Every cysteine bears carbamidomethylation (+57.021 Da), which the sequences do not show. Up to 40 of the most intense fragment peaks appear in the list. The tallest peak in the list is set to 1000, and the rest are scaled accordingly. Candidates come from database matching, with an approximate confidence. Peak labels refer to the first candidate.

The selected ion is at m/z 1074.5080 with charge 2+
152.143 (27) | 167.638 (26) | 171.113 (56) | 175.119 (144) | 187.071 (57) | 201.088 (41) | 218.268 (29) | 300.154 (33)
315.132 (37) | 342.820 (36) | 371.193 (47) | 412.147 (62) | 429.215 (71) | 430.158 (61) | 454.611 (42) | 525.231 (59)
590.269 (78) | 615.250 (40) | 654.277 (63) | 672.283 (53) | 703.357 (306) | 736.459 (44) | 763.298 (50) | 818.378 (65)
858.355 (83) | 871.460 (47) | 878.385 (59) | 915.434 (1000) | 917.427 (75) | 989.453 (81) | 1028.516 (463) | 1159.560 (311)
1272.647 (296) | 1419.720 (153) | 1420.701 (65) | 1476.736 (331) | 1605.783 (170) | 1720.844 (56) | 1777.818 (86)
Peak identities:
m/z 175.119: y1
m/z 590.269: y4
m/z 703.357: y5
m/z 818.378: y6
m/z 915.434: y7
m/z 1028.516: y8
m/z 1159.560: y9
m/z 1272.647: y10
m/z 1419.720: y11
m/z 1476.736: y12
m/z 1605.783: y13
m/z 1777.818: y15
m/z 171.113: b2
m/z 300.154: b3
m/z 371.193: b4
m/z 672.283: b7
m/z 989.453: b10
m/z 525.231: b6-H2O
m/z 654.277: b7-H2O
m/z 858.355: b9-H2O
m/z 187.071: internal GE
m/z 201.088: internal EA
m/z 315.132: internal GEAG
Putative peptide: LGEAGDEGFLMLPDLNWDR
Estimated probability: 99%
Mods: none | Formula: C95H142N24O31S | Monoisotopic mass: 2146.9994 Da | Mass error: +1.0 ppm | Share of listed intensity explained: 84% | Backbone bonds with an ion: 14 of 18 | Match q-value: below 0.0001 | Measured neutral mass: 2147.001 Da | Order taken from the database: L1-G2, G5-D6, N16-D18

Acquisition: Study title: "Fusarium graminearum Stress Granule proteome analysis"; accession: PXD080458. This one is from Fusarium graminearum. Conditions of this sample: extract: stress granule-enriched fraction. Digested with trypsin. The mass spectrometer used for acquisition was Q Exactive.